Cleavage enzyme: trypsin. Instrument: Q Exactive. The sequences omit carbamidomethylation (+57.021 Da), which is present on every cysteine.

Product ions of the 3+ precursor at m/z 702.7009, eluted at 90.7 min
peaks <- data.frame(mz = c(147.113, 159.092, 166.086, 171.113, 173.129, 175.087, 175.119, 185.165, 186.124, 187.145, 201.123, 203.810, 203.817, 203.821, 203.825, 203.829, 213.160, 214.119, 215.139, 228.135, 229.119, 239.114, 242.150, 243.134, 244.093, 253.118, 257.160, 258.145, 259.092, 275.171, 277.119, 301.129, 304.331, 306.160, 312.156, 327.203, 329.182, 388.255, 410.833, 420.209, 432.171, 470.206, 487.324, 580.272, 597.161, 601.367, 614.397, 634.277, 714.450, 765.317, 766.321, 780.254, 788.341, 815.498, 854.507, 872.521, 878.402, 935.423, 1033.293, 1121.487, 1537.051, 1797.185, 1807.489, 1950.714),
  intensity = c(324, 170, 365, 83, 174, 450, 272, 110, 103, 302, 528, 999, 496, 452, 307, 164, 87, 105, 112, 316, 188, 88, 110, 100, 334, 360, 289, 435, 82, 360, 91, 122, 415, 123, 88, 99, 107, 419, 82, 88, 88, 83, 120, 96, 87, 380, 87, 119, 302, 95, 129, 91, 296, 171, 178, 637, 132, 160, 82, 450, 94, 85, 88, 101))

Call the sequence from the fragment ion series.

Precursor record: m/z 702.7009 | charge 3+ | neutral mass 2105.081 Da.

y series | from C-terminus | start H2O + H+ (19.018):
y1 147.113: +128.095 = K
y2 275.171: +128.058 = Q
y3 388.255: +113.084 = L/I
y4 487.324: +99.069 = V
y5 601.367: +114.043 = N
y6 714.450: +113.083 = L/I
y7 815.498: +101.048 = T
y8 872.521: +57.023 = G
Taking the last y ion from MH+ leaves 1233.57 = unidentified residues

From a start of one proton (1.007), the b ions read from the N-terminal end:
b? 634.277: +633.270 = unidentified residues
b? 765.317: +131.040 = M
b? 878.402: +113.085 = L/I
b? 935.423: +57.021 = G
b? 1121.487: +186.064 = perhaps W, or A + D, or E + G (order unknown)

Across the two ladders, b 1121.487 to the complement of y 872.521: 113.09 = L/I

Together the steps give [633.270 Da]MLG[186.064 Da]LGTLNVLQK, with each open stretch written as its mass. I and L are not distinguished.

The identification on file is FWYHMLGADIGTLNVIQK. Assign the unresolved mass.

633.270: FWYH, 633.270 by calculation
186.064: AD, 186.064 by calculation
The peptide's calculated mass is 2105.077 Da.

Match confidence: confident, 99%
Peak assignments: y1 147.11 | imm(W) 159.09 | int(LGA) 242.15 | int(GAD) 244.09 | y2-H2O 257.16 | y2-NH3 258.15 | y2 275.17 | a2 306.16 | int(LNV) 327.20 | int(TLN) 329.18 | y3 388.26 | int(YHM) 432.17 | y4 487.32 | y5 601.37 | b4 634.28 | y6 714.45 | b5 765.32 | y7 815.50 | y8-H2O 854.51 | y8 872.52 | b6 878.40 | b7 935.42 | b9 1121.49